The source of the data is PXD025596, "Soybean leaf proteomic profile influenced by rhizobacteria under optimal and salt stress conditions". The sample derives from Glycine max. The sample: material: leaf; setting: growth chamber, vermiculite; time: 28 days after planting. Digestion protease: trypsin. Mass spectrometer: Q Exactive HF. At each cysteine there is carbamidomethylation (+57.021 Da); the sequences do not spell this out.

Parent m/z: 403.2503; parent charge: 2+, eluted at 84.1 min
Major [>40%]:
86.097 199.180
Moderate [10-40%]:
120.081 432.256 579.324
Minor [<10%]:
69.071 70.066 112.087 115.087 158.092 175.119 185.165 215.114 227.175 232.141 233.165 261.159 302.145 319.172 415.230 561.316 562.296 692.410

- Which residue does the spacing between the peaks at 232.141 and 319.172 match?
  The difference is 87.031, which corresponds to serine (S), residue mass 87.032.

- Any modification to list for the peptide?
  None to report.

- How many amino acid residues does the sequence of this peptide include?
  Peptide length = 7 residues.

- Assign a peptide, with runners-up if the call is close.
  IIFLSGR
Estimated probability: 0.99

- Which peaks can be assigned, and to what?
  Imm-L/I 86.10; Imm-R-NH3 112.09; Imm-F 120.08; y1-NH3 158.09; y1 175.12; a2 199.18; y2-NH3 215.11; b2 227.18; y2 232.14; internal IF-CO 233.17; internal IF 261.16; y3-NH3 302.15; y3 319.17; y4-NH3 415.23; y4 432.26; y5-H2O 561.32; y5-NH3 562.30; y5 579.32; y6 692.41

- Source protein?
  Stem 31 kDa glycoprotein (VSP25, P10742), residues 159 to 165; the same sequence is also encoded elsewhere (other genes: 2).